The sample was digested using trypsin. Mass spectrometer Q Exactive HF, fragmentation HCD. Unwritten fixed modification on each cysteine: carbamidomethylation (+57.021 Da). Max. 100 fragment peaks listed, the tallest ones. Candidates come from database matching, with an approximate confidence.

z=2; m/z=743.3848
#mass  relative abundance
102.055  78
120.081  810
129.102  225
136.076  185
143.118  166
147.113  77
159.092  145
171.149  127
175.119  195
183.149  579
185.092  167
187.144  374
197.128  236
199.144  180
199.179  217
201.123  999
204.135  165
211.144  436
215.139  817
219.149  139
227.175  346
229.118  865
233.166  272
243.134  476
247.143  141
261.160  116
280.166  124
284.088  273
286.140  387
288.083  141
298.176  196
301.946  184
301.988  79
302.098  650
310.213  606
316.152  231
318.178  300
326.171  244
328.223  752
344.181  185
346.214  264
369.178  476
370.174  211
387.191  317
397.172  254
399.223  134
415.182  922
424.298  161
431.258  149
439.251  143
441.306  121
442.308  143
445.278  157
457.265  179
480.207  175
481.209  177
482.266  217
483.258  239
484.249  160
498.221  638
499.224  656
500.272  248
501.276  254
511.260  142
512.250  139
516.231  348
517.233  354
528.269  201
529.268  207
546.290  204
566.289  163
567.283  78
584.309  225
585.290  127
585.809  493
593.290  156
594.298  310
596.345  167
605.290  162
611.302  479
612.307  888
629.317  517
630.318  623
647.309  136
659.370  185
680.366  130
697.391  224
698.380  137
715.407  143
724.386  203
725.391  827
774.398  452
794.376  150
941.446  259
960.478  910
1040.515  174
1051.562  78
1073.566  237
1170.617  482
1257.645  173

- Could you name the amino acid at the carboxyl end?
  Lysine, K.

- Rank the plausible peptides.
  DLSPLWDIDLNGK (very strong)

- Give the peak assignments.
  y1-18 (129.102); y1 (147.113); immonium W (159.092); a2 (201.123); y2 (204.135); b2 (229.118); int LSP-18 (280.166); int LSP (298.176); b3 (316.152); y3 (318.178); y4 (431.258); int PLWD (512.250); y5-18 (528.269); y5-17 (529.268); y5 (546.290); y10^2 (585.809); y11^2 (629.317); y6 (659.370); y7 (774.398); y8 (960.478); y9 (1073.566); y10 (1170.617); y11 (1257.645)

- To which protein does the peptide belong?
  Probable galacturonosyltransferase 13 (GAUT13, Q0WV13), residues 359 to 371; the same sequence is also encoded elsewhere (other genes: 3).